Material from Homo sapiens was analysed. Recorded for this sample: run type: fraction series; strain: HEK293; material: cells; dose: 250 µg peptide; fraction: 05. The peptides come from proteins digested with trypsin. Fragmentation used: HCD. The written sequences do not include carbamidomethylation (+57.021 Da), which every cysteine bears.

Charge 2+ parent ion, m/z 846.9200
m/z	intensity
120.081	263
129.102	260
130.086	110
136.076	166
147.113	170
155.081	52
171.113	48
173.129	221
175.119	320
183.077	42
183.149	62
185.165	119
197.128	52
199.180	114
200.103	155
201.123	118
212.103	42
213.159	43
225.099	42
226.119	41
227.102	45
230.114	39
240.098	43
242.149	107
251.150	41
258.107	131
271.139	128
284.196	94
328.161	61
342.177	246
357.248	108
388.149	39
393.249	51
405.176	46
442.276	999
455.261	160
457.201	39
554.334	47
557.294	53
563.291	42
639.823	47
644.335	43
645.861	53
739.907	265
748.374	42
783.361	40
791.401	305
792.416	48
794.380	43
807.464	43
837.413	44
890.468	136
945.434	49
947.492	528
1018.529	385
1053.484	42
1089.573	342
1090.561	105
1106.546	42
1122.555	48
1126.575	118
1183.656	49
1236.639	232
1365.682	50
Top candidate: AQQEFAAGVFSN[+0.9840]PAVR, probability 99%
PTMs: deamidation on N12
Elemental formula: C75H113N21O24
Mass error: -0.8 ppm
Matched intensity: 52%
Protein match: Secretory carrier-associated membrane protein 3 (SCAMP3, O14828)
Residues: 314-329
Species: Homo sapiens
Order taken from the database: A1-Q2, S11-N12, P13-V15
Explained peaks: 120.08 = immonium F, 171.11 = int. AV, 175.12 = y1, 183.08 = b2-NH3, 200.10 = b2, 230.11 = int. QE-CO, 240.10 = int. QE-H2O, 258.11 = int. QE, 328.16 = b3, 405.18 = int. QEF, 442.28 = y4, 457.20 = b4, 644.34 = y6, 791.40 = y7, 890.47 = y8, 947.49 = y9, 1018.53 = y10, 1089.57 = y11, 1236.64 = y12, 1365.68 = y13